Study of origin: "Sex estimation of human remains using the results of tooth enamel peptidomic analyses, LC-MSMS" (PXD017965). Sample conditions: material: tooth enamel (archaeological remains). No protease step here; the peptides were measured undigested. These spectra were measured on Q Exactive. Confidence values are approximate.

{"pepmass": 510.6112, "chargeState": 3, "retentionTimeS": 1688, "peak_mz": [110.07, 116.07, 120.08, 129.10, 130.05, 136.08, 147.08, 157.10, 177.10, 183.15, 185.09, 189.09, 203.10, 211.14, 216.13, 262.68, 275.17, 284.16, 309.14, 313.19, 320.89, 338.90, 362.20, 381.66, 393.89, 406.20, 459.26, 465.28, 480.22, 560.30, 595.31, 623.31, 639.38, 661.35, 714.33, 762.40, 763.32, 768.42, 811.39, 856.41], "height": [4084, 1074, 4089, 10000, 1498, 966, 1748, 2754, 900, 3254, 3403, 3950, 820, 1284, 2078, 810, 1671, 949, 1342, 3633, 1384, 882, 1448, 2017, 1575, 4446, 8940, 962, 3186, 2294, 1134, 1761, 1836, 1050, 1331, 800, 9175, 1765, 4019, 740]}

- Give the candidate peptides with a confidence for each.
  1. SPVKAGVETTTPSKQ 99%

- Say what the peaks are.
  130.05 y_1-NH3
147.08 y_1
157.10 a_2
185.09 b_2
275.17 y_2
284.16 b_3
313.19 internal PSK
362.20 y_3
459.26 y_4
465.28 b_5-H2O
560.30 y_5
639.38 b_7
661.35 y_6
762.40 y_7
768.42 b_8

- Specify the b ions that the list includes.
  b2, b3, b7 and b8.

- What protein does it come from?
  Immunoglobulin lambda constant 2 (IGLC2, P0DOY2), residues 47 to 61; number of other genes with the same peptide: 1.

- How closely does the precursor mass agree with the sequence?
  By calculation the m/z is 510.6105, which means an error of +1.4 ppm.